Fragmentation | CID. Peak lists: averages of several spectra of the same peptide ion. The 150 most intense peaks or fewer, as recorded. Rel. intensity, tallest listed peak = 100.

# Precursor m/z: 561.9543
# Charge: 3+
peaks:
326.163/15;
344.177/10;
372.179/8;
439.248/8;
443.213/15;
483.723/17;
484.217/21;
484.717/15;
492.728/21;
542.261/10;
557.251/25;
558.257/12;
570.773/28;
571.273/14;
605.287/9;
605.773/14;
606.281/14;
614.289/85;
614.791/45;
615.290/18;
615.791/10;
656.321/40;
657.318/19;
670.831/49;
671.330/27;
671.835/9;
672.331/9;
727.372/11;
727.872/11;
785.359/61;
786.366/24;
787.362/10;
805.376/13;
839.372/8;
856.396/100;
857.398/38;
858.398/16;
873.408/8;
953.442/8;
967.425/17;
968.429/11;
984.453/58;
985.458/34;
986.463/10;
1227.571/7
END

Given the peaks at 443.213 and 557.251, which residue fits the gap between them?
The gap comes to 114.038. The residue that fits is asparagine (N), residue mass 114.043.

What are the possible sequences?
ETLLSGVQAEVNHMR
Estimated confidence: near certain, 99%

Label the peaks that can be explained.
443.21 y3, 557.25 y4, 656.32 y5, 785.36 y6, 856.40 y7, 984.45 y8, 492.73 y8^2+, 542.26 y9^2+, 570.77 y10^2+, 1227.57 y11, 614.29 y11^2+, 670.83 y12^2+, 727.37 y13^2+, 344.18 b3, 839.37 y7-NH3, 967.43 y8-NH3, 483.72 y8-H2O^2+, 484.22 y8-NH3^2+, 605.29 y11-H2O^2+, 605.77 y11-NH3^2+, 326.16 b3-H2O, 439.25 b4-H2O, 372.18 int. SGVQ, 484.72 y8-NH3^2+ isotope, 558.26 y4 isotope, 571.27 y10^2+ isotope, 606.28 y11-NH3^2+ isotope, 614.79 y11^2+ isotope, 615.29 y11^2+ 2nd isotope, 615.79 y11^2+ 3rd isotope, 657.32 y5 isotope, 671.33 y12^2+ isotope, 671.84 y12^2+ 2nd isotope, 672.33 y12^2+ 3rd isotope, 727.87 y13^2+ isotope, 786.37 y6 isotope, 787.36 y6 2nd isotope, 857.40 y7 isotope, 858.40 y7 2nd isotope, 968.43 y8-NH3 isotope, 985.46 y8 isotope, 986.46 y8 2nd isotope

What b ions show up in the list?
b3.

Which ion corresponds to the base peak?
You are looking at y7 at m/z 856.396, which corresponds to the last 7 residues (AEVNHMR), charge 1+.

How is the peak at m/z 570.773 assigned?
The peak at m/z 570.773 belongs to y10^2+, i.e. the last 10 residues (GVQAEVNHMR), charge 2+.